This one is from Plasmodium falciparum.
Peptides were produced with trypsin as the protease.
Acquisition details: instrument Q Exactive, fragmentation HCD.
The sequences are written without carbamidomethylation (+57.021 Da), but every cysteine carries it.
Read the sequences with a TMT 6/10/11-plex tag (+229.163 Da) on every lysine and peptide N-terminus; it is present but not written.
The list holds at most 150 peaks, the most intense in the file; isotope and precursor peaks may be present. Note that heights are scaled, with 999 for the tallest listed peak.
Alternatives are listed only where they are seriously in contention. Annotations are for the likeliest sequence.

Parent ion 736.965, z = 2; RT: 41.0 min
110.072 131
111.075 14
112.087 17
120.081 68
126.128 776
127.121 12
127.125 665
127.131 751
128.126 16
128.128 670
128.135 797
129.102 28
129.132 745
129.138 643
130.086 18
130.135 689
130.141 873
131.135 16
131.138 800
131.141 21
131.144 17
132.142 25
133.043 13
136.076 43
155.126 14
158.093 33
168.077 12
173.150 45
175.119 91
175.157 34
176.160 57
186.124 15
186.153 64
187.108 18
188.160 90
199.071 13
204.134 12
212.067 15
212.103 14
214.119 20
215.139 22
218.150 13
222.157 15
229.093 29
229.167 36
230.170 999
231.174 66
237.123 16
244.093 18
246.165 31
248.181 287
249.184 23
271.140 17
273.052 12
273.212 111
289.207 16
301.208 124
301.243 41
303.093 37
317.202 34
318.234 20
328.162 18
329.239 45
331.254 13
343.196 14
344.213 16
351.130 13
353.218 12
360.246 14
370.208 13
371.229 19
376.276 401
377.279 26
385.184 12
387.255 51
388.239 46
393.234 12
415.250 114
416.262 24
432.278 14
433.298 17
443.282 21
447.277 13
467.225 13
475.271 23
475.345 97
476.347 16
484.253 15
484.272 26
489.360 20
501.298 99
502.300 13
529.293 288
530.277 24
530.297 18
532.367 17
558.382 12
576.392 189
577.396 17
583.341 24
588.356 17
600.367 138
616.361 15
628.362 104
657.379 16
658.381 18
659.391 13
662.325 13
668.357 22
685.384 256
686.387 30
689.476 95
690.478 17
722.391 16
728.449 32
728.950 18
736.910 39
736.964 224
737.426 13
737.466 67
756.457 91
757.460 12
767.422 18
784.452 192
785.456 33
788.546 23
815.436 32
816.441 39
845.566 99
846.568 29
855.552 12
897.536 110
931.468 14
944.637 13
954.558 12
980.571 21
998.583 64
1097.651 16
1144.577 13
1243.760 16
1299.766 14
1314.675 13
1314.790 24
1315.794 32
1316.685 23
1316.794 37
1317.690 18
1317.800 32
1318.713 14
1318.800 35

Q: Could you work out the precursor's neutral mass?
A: Subtract 1.00728 from the m/z and multiply the result by 2: 1471.915 Da.

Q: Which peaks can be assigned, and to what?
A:
  376.276 y1 +K
  475.345 y2 +V
  576.392 y3 +T
  689.476 y4 +I
  788.546 y5 +V
  845.566 y6 +G
  944.637 y7 +V
  301.208 b1 +A
  415.250 b2 +N
  529.293 b3 +N
  628.362 b4 +V
  685.384 b5 +G
  784.452 b6 +V
  897.536 b7 +I
  998.583 b8 +T
  1097.651 b9 +V
  558.382 y3-H2O
  668.357 b5-NH3
  767.422 b6-NH3
  980.571 b8-H2O
  273.212 a1
  387.255 a2
  501.298 a3
  600.367 a4
  756.457 a6
  728.449 parent-NH3(2+)
  736.964 parent(2+)
  186.124 int(NV-CO)
  214.119 int(NV)
  215.139 int(IT)
  229.093 int(NN)
  271.140 int(NVG)
  328.162 int(NNV)
  370.208 int(NVGV)
  371.229 int(GVIT)
  385.184 int(NNVG)
  230.170 intact tag
  126.128 tag reporter
  127.121 tag reporter
  127.125 tag reporter
  127.131 tag reporter
  128.126 tag reporter
  128.128 tag reporter
  128.135 tag reporter
  129.132 tag reporter
  129.138 tag reporter
  130.135 tag reporter
  130.141 tag reporter
  131.135 tag reporter
  131.138 tag reporter
  131.141 tag reporter
  131.144 tag reporter
  132.142 tag reporter isotope
  231.174 intact tag isotope
  377.279 y1 isotope
  476.347 y2 isotope
  502.300 a3 isotope
  530.297 b3 isotope
  577.396 y3 isotope
  686.387 b5 isotope
  690.478 y4 isotope
  728.950 parent-NH3(2+) isotope
  737.466 parent(2+) isotope
  757.460 a6 isotope
  785.456 b6 isotope
  846.568 y6 isotope

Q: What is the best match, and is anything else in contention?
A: {"ANNVGVITVK": 0.99}